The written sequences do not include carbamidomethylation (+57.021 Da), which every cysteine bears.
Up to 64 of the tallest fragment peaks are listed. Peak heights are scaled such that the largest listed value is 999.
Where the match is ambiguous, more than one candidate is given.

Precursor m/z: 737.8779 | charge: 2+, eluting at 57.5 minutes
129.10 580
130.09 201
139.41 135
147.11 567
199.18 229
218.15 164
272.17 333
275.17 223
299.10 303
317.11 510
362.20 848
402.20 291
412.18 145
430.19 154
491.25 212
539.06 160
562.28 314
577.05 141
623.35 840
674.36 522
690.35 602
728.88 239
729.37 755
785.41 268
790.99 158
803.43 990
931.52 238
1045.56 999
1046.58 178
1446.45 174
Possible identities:
  GGDSINKLQAESGAK (confident)
Modified residues: none | Monoisotopic mass: 1473.7423 Da | Precursor error: -0.7 ppm | Explained intensity: 82% | Measured neutral mass: 1473.741 Da
Peak annotations: y1-18 at 129.10; y1-17 at 130.09; y1 at 147.11; y2 at 218.15; y3 at 275.17; b4-18 at 299.10; b4 at 317.11; y4 at 362.20; a5 at 402.20; b5-18 at 412.18; b5 at 430.19; y5 at 491.25; y6 at 562.28; y12^2 at 623.35; y7 at 690.35; prec-18^2 at 728.88; prec-17^2 at 729.37; b8 at 785.41; y8 at 803.43; y9 at 931.52; y10 at 1045.56

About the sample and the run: The sample was prepared from Trichoplax sp. H2. Sample details: material: whole animals. For digestion, trypsin was used. Fragmentation by HCD; spectra measured on Q Exactive.